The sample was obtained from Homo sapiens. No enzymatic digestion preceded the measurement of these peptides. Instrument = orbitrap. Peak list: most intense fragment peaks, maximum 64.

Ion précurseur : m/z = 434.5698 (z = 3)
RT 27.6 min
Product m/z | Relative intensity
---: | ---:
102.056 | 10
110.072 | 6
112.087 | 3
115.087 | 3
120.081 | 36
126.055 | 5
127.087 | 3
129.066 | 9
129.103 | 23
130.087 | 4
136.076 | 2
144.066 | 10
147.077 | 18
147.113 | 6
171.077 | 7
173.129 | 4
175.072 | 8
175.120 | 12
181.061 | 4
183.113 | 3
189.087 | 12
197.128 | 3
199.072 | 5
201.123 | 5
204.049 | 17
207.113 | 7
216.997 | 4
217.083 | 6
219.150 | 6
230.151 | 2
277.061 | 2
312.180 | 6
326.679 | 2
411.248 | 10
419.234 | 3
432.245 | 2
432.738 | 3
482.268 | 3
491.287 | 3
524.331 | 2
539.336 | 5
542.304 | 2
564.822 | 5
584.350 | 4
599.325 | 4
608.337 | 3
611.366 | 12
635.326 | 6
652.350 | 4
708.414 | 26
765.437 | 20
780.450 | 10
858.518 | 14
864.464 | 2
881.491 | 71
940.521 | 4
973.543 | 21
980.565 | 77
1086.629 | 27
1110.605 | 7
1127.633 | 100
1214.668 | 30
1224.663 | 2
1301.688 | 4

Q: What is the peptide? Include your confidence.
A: {"SSFVTKGYRTR": 0.99}

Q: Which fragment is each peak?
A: 112.09 is imm R-NH3, 120.08 is imm F, 136.08 is imm Y, 147.08 is a2, 173.13 is internal VT-CO, 175.07 is b2, 175.12 is y1, 183.11 is internal VT-H2O, 201.12 is internal VT, 230.15 is internal TK, 326.68 is y5^2+, 432.25 is y7-H2O^2+, 432.74 is y7-NH3^2+, 482.27 is y8-NH3^2+, 599.33 is y10-NH3^2+, 635.33 is y5-NH3, 652.35 is y5, 780.45 is y6, 864.46 is y7-NH3, 881.49 is y7, 980.57 is y8, 1110.61 is y9-NH3, 1127.63 is y9, 1214.67 is y10

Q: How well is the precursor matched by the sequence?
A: Theoretical m/z = 434.5702, thus error = -0.9 ppm.

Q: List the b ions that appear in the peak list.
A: b2.